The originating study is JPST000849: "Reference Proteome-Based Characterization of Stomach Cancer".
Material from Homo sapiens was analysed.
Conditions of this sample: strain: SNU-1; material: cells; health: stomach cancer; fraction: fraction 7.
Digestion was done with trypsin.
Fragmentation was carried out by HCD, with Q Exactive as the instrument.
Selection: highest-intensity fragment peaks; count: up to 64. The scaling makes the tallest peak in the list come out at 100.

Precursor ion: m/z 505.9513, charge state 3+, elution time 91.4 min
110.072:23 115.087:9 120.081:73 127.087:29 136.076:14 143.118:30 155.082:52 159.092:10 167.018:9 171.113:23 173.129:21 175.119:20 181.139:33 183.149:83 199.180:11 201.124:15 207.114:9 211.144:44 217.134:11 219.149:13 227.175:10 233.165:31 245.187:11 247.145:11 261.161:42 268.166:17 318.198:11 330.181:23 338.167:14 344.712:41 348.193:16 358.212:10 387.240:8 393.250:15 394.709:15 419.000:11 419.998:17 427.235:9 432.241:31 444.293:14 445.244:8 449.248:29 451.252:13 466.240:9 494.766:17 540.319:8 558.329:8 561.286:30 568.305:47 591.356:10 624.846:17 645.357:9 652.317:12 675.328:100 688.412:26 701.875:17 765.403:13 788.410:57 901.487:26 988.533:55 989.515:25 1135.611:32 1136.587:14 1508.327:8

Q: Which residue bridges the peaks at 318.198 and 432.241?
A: Gap 114.043: asparagine (N), residue mass 114.043.

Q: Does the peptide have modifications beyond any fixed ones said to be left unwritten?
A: Yes, record a heavy SILAC label on R13.

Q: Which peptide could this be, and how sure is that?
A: LGPLFSLLNENHR(+6) (99%)

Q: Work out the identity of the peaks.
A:
- imm. H, 110.072
- imm. F, 120.081
- GP-CO internal, 127.087
- a2, 143.118
- GP internal, 155.082
- b2, 171.113
- SL-CO internal, 173.129
- y1, 181.139
- PL-CO internal, 183.149
- LL-CO internal, 199.180
- SL internal, 201.124
- PL internal, 211.144
- LL internal, 227.175
- LF-CO internal, 233.165
- LF internal, 261.161
- b3, 268.166
- y2, 318.198
- LFS-H2O internal, 330.181
- y5(2+), 338.167
- LFS internal, 348.193
- PLF internal, 358.212
- y6(2+), 394.709
- y3, 432.241
- PLFS internal, 445.244
- y11(3+), 449.248
- y7(2+), 451.252
- y8(2+), 494.766
- PLFSL internal, 558.329
- y4, 561.286
- y9(2+), 568.305
- y10(2+), 624.846
- y5, 675.328
- y12(2+), 701.875
- y6, 788.410
- y7, 901.487
- y8, 988.533